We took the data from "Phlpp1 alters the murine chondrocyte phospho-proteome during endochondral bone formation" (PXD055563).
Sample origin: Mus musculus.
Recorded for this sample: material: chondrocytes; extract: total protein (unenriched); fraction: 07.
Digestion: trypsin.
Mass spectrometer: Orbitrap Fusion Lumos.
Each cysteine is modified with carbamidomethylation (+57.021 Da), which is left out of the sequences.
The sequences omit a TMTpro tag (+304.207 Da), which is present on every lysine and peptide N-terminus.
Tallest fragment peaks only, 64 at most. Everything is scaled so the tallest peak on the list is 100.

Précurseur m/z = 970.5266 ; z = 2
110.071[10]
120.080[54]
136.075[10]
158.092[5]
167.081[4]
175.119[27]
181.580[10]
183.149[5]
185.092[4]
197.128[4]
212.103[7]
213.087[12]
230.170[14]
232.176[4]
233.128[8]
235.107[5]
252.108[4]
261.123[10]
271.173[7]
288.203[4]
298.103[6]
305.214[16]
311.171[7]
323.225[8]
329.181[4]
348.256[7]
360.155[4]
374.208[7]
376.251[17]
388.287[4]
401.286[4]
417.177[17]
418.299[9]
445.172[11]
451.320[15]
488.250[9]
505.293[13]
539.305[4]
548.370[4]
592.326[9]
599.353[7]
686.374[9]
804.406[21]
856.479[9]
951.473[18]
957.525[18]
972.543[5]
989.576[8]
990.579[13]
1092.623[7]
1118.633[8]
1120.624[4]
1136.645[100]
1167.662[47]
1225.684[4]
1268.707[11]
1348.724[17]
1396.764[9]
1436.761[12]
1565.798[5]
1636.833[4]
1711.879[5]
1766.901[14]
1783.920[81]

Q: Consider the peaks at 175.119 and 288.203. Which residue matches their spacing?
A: Difference 113.084, in line with leucine or isoleucine (L/I) (residue mass 113.084).

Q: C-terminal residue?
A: R, arginine.

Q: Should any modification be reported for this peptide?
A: No, nothing to report.

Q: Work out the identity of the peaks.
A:
120.080: Imm-F
136.075: Imm-Y
158.092: y1-NH3
167.081: internal-SP-H2O
175.119: y1
185.092: internal-SP
213.087: internal-PD
233.128: internal-PY-CO
261.123: internal-PY
271.173: y2-NH3
288.203: y2
305.214: intact tag
311.171: internal-LNT-H2O
329.181: internal-LNT
348.256: a1
360.155: internal-PDF
374.208: internal-PYL
376.251: b1
401.286: y3
488.250: internal-PYLN
505.293: b2
592.326: b3
599.353: y5-NH3
804.406: b5
951.473: b6
972.543: y8-NH3
989.576: y8
1118.633: y9-H2O
1136.645: y9
1348.724: y11

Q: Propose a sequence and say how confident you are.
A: AESPDFPYLNTLLR
Reliability: secure